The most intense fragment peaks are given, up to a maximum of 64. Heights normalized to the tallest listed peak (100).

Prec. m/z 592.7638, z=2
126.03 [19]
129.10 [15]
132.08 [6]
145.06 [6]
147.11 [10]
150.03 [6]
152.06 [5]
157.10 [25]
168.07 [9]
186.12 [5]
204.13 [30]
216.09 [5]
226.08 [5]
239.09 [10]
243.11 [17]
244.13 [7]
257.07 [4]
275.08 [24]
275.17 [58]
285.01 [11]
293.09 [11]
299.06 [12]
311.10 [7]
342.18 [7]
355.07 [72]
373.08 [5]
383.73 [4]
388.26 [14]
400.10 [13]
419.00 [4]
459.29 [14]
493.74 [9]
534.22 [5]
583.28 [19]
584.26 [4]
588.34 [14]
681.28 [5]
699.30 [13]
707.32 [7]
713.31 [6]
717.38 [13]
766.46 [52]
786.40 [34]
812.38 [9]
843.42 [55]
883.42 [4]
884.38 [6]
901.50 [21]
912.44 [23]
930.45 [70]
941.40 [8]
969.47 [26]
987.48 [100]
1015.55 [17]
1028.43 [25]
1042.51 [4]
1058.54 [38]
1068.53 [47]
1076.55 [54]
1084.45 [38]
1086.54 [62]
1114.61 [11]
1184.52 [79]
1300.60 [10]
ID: VGSGS(+79.97)EEAIAGK
Probability correct: 0.99
Elemental formula: C45H78N13O22P | Calculated mass: 1183.5122 Da | Error: +0.7 ppm | Explained intensity: 47% | Bonds covered: 10 of 11 | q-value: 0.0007 | Neutral mass: 1183.513 Da
Explained peaks: 129.10: a2; 145.06: internal GS; 147.11: y1; 157.10: b2; 186.12: y2-H2O; 204.13: y2; 244.13: b3; 275.17: y3; 388.26: y4; 459.29: y5; 534.22: y11-H2O(2+); 584.26: parent-NH3(2+); 588.34: y6; 699.30: b8-H3PO4; 717.38: y7; 786.40: y8-H3PO4; 812.38: b9-H3PO4; 843.42: y9-H3PO4; 883.42: b10-H3PO4; 884.38: y8; 930.45: y10-H3PO4; 941.40: y9; 987.48: y11-H3PO4; 1028.43: y10; 1184.52: parent

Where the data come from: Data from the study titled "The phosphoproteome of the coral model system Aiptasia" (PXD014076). Organism(s): Exaiptasia diaphana. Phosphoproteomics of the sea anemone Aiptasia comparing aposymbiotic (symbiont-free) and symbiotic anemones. Experimental condition: material: whole anemones; extract: TiO2 phosphopeptide enrichment after high pH fractionation. The proteins were cleaved with trypsin. Charge deconvolution was applied to those fragments whose charge was readable.